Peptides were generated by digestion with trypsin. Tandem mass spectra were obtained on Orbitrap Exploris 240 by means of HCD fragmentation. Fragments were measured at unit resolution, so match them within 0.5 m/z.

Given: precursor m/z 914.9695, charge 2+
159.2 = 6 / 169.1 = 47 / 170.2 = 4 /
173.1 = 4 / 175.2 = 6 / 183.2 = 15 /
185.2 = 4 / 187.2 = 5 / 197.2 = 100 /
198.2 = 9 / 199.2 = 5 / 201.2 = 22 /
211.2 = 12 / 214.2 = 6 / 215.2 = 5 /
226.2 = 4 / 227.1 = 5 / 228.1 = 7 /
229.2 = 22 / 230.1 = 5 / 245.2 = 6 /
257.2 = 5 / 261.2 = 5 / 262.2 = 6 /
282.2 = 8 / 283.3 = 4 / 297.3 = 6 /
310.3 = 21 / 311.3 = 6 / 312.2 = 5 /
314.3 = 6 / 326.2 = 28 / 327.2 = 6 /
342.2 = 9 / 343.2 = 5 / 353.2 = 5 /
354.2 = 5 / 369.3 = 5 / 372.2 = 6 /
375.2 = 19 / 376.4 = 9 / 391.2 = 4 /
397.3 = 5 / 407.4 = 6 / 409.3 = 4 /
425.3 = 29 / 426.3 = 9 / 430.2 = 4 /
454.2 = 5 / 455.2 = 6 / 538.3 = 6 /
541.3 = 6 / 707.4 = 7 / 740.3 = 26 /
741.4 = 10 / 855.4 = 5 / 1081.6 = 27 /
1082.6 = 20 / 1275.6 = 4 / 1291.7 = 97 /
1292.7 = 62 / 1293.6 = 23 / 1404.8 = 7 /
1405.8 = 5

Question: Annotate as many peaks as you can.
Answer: 175.2 (y1 +R), 262.2 (y2 +S), 375.2 (y3 +I), 740.3 (y6 +SYD), 855.4 (y7 +D), 1081.6 (y9 +PE), 541.3 (y9^2+), 1291.7 (y11 +PL), 1404.8 (y12 +I), 229.2 (b2 +DI), 326.2 (b3 +P), 425.3 (b4 +V), 538.3 (b5 +I), 245.2 (y2-NH3), 211.2 (b2-H2O), 407.4 (b4-H2O), 201.2 (a2), 397.3 (a4), 426.3 (b4 iso1), 741.4 (y6 iso1), 1082.6 (y9 iso1), 1292.7 (y11 iso1), 1405.8 (y12 iso1)

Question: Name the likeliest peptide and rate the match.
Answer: DIPVIPLPEDSYDISR
Conf.: high, 99%
Competing matches: nothing close